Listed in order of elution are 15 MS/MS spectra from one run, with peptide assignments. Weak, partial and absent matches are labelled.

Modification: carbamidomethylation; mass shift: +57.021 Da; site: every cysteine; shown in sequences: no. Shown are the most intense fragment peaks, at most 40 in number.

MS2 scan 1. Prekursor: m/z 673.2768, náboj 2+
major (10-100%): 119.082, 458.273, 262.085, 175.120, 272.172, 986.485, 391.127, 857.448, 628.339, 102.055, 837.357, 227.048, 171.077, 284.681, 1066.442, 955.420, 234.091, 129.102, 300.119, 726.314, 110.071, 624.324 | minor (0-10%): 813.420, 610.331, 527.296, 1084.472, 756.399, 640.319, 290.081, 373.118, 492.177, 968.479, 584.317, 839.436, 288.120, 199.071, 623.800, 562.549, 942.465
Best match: TCETQTS(ph)PSVR
How sure: probable
Ion assignments:
m/z 458.273: y4
m/z 262.085: b2
m/z 175.120: y1
m/z 986.485: y9-H3PO4
m/z 391.127: b3
m/z 857.448: y8-H3PO4
m/z 628.339: y6-H3PO4
m/z 102.055: E immonium
m/z 837.357: y7-NH3
m/z 1066.442: y9-H2O
m/z 955.420: y8
m/z 234.091: a2
m/z 726.314: y6
m/z 527.296: y5-H3PO4
m/z 1084.472: y9
m/z 756.399: y7-H3PO4
m/z 290.081: int(CE)
m/z 373.118: b3-H2O
m/z 492.177: b4

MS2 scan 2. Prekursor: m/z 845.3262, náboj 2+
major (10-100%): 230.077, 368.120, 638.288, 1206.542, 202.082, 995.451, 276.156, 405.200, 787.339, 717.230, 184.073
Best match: NDSS(ph)PNTDTSSVEEK
How sure: likely
Runners-up: NDS(ph)SPNTDTSSVEEK (unlikely)
Ion assignments for the leading candidate:
m/z 230.077: b2
m/z 638.288: y12-H3PO4++
m/z 1206.542: y11
m/z 202.082: a2
m/z 995.451: y9
m/z 276.156: y2
m/z 405.200: y3

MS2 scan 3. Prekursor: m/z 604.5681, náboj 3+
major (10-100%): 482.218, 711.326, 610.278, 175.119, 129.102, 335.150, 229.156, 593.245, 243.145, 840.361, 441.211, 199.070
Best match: KNS(ph)ESSDGSETQFCR
How sure: possible
Runners-up: KNSES(ph)SDGSETQFCR (unlikely); KNSESS(ph)DGSETQFCR (unlikely); KNSESSDGS(ph)ETQFCR (unlikely)
Ion assignments for the leading candidate:
m/z 482.218: y3
m/z 711.326: y5
m/z 610.278: y4
m/z 175.119: y1
m/z 335.150: y2
m/z 593.245: y4-NH3
m/z 243.145: b2
m/z 840.361: y6
m/z 441.211: b4-H3PO4

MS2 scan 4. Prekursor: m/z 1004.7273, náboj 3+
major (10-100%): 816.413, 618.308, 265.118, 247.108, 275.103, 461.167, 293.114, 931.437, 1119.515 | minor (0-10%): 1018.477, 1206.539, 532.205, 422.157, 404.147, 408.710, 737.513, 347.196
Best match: EYEGAEENSDEKS(ph)EESTSDPTPSSEAK
How sure: possible
Runners-up: EYEGAEENS(ph)DEKSEESTSDPTPSSEAK (unlikely); EYEGAEENSDEKSEES(ph)TSDPTPSSEAK (unlikely)
Ion assignments for the leading candidate:
m/z 816.413: y8
m/z 618.308: y6
m/z 265.118: a2
m/z 275.103: b2-H2O
m/z 461.167: b4-H2O
m/z 293.114: b2
m/z 931.437: y9
m/z 1119.515: y11
m/z 1018.477: y10
m/z 1206.539: y12
m/z 532.205: b5-H2O
m/z 422.157: b3
m/z 404.147: b3-H2O
m/z 408.710: y8++
m/z 347.196: y3

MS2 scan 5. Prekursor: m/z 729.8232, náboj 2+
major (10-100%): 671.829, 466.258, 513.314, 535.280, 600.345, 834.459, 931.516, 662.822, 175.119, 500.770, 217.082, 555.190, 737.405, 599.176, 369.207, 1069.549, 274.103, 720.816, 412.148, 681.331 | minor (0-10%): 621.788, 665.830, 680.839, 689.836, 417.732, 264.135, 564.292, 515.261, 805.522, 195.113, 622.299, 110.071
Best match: TDGSS(ph)PPHSPQLR
How sure: confident
Ion assignments:
m/z 466.258: y8++
m/z 513.314: y4
m/z 600.345: y5
m/z 834.459: y7
m/z 931.516: y8
m/z 175.119: y1
m/z 500.770: y9-H3PO4++
m/z 217.082: b2
m/z 737.405: y6
m/z 369.207: y6++
m/z 274.103: b3
m/z 720.816: prec-H2O++
m/z 621.788: y11++
m/z 680.839: prec-H3PO4++
m/z 417.732: y7++
m/z 195.113: int(PP)
m/z 110.071: H immonium

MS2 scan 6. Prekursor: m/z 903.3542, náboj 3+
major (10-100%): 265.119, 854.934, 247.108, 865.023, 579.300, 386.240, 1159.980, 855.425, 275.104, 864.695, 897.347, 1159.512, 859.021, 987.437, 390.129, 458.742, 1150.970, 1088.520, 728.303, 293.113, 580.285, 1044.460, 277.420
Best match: EYDDNDDETRS(ph)EAGDSHITETTK
How sure: possible
Runners-up: EYDDNDDET(ph)RSEAGDSHITETTK (unlikely)
Ion assignments for the leading candidate:
m/z 265.119: a2
m/z 579.300: y5
m/z 275.104: b2-H2O
m/z 897.347: prec-H2O+++
m/z 987.437: y18-H3PO4++
m/z 390.129: b3-H2O
m/z 458.742: y8++
m/z 1150.970: y20++
m/z 1088.520: y10
m/z 728.303: y13++
m/z 293.113: b2
m/z 580.285: y11++
m/z 1044.460: y19-H3PO4++

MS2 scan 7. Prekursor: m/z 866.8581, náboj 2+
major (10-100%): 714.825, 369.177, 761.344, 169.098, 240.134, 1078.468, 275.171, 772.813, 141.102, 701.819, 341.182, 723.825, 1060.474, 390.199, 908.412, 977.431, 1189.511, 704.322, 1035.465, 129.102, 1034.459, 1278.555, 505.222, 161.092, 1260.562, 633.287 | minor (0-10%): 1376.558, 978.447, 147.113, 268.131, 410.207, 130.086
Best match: STPAAETS(ph)FGAQDDGAK
How sure: probable
Runners-up: STPAAET(ph)SFGAQDDGAK (unlikely)
Ion assignments for the leading candidate:
m/z 369.177: int(PAAE)
m/z 761.344: y8
m/z 169.098: int(PA)
m/z 240.134: int(PAA)
m/z 1078.468: y11-H3PO4
m/z 275.171: y3
m/z 772.813: y15++
m/z 141.102: int(PA-CO)
m/z 341.182: int(TPAA)
m/z 723.825: y15-H3PO4++
m/z 390.199: y4
m/z 908.412: y9
m/z 977.431: y10-H3PO4
m/z 704.322: y7
m/z 129.102: y1-H2O
m/z 1278.555: y13-H3PO4
m/z 505.222: y5
m/z 161.092: a2
m/z 633.287: y6
m/z 1376.558: y13
m/z 147.113: y1
m/z 268.131: b3-H2O
m/z 410.207: b5-H2O
m/z 130.086: y1-NH3

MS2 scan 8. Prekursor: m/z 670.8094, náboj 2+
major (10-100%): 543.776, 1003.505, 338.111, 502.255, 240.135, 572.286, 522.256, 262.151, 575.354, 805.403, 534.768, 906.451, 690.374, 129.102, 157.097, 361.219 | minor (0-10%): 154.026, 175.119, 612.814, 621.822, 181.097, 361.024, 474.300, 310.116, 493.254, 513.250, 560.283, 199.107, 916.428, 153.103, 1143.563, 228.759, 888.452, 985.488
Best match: VGT(ph)PTDDTIVSR
How sure: confident
Ion assignments:
m/z 543.776: y10-H3PO4++
m/z 1003.505: y9
m/z 338.111: b3
m/z 502.255: y9++
m/z 240.135: b3-H3PO4
m/z 572.286: y11-H3PO4++
m/z 262.151: y2
m/z 575.354: y5
m/z 805.403: y7
m/z 906.451: y8
m/z 690.374: y6
m/z 129.102: a2
m/z 157.097: b2
m/z 361.219: y3
m/z 175.119: y1
m/z 621.822: prec-H3PO4++
m/z 181.097: int(PT-H2O)
m/z 474.300: y4
m/z 310.116: a3
m/z 493.254: y9-H2O++
m/z 199.107: int(PT)
m/z 1143.563: y11-H3PO4
m/z 985.488: y9-H2O

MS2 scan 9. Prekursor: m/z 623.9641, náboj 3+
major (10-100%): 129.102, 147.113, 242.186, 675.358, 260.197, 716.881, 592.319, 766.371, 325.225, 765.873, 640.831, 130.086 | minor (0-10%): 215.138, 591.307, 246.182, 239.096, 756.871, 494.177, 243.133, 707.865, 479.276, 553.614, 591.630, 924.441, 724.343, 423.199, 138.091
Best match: IKT(ph)PS(ph)PERVEPSEIK
How sure: probable
Ion assignments:
m/z 129.102: y1-H2O
m/z 147.113: y1
m/z 242.186: b2
m/z 675.358: y12-H3PO4++
m/z 260.197: y2
m/z 592.319: y10++
m/z 766.371: y13-H3PO4++ 13C
m/z 325.225: b3-H3PO4
m/z 765.873: y13-H3PO4++
m/z 130.086: y1-NH3
m/z 215.138: int(EI-CO)
m/z 591.307: prec-H3PO4+++
m/z 756.871: b13-H3PO4++
m/z 243.133: int(EI)
m/z 479.276: y8++
m/z 724.343: y12++
m/z 423.199: b3

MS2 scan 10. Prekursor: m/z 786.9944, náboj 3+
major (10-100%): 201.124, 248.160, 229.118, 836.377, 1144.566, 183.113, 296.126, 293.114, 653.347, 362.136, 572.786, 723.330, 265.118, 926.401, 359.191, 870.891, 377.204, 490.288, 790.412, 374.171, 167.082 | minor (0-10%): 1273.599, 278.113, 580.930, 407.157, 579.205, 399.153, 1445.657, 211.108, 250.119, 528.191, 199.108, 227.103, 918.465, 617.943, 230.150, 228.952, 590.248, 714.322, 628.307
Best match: EVYES(ph)PEGDEPEQHYIETK
How sure: confident
Ion assignments:
m/z 201.124: a2
m/z 248.160: y2
m/z 229.118: b2
m/z 836.377: y14++
m/z 1144.566: y9
m/z 293.114: int(YE)
m/z 653.347: y5
m/z 572.786: y9++
m/z 723.330: y12++
m/z 265.118: int(YE-CO)
m/z 359.191: y3-H2O
m/z 870.891: y15-H3PO4++
m/z 377.204: y3
m/z 490.288: y4
m/z 790.412: y6
m/z 374.171: b3-H2O
m/z 1273.599: y10
m/z 399.153: int(PEGD)
m/z 1445.657: y12
m/z 211.108: b2-H2O
m/z 528.191: int(PEGDE)
m/z 199.108: int(PE-CO)
m/z 227.103: int(PE)
m/z 918.465: y7
m/z 230.150: y2-H2O
m/z 590.248: b5-H3PO4
m/z 714.322: y12-H2O++
m/z 628.307: y10-H2O++

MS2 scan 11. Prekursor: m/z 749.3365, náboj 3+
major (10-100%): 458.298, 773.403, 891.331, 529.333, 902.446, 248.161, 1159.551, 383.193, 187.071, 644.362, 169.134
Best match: VSS(ph)AHEEAPVADAEEDAPLTK
How sure: possible
Runners-up: VS(ph)SAHEEAPVADAEEDAPLTK (possible)
Ion assignments for the leading candidate:
m/z 458.298: y4
m/z 773.403: y7
m/z 891.331: b8
m/z 529.333: y5
m/z 902.446: y8
m/z 248.161: y2
m/z 1159.551: y11
m/z 383.193: int(PVAD)
m/z 187.071: int(AD)
m/z 644.362: y6

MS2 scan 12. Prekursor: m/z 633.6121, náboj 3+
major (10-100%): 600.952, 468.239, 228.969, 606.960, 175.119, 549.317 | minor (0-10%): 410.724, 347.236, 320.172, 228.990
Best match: RYS(ph)NSFEDRDFVQR
How sure: possible
Runners-up: RYSNS(ph)FEDRDFVQR (unlikely); RY(ph)SNSFEDRDFVQR (unlikely)
Ion assignments for the leading candidate:
m/z 600.952: prec-H3PO4+++
m/z 468.239: y7++
m/z 175.119: y1
m/z 549.317: y4
m/z 410.724: y6++
m/z 320.172: b2

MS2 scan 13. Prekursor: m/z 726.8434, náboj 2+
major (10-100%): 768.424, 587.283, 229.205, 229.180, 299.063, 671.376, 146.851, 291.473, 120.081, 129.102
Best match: LS(ph)GEFAPPPVSSGK
How sure: possible
Ion assignments:
m/z 768.424: y8
m/z 587.283: b6-H3PO4
m/z 671.376: y7
m/z 120.081: F immonium
m/z 129.102: y1-H2O

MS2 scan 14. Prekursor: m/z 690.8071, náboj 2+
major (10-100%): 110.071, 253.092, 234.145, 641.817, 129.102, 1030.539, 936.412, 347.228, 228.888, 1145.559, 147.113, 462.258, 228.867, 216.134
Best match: HDTGLS(ph)LDDISK
How sure: likely
Runners-up: HDT(ph)GLSLDDISK (unlikely)
Ion assignments for the leading candidate:
m/z 110.071: H immonium
m/z 253.092: b2
m/z 234.145: y2
m/z 641.817: prec-H3PO4++
m/z 129.102: y1-H2O
m/z 1030.539: y10-H3PO4
m/z 936.412: b9-H3PO4
m/z 347.228: y3
m/z 1145.559: y11-H3PO4
m/z 147.113: y1
m/z 462.258: y4
m/z 216.134: y2-H2O

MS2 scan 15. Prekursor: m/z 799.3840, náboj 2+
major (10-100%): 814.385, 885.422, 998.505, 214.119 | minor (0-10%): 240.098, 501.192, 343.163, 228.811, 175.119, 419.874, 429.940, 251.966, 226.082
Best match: VNEQELAPY(ph)LVSR
How sure: probable
Runners-up: VNEQELAPYLVS(ph)R (unlikely)
Ion assignments for the leading candidate:
m/z 814.385: y6
m/z 885.422: y7
m/z 998.505: y8
m/z 214.119: b2
m/z 501.192: int(NEQE)
m/z 343.163: b3
m/z 175.119: y1

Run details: Sample from Caenorhabditis elegans. The sample: material: whole animals, neuronal proteins labelled by TurboID; genotype: pkc-1(nj3) loss of function; pan-neuronal TurboID; time: young adult; extract: streptavidin-enriched proteins, phosphopeptides. Protease for the digest: trypsin. The instrument was Q Exactive HF, and the fragmentation method was HCD.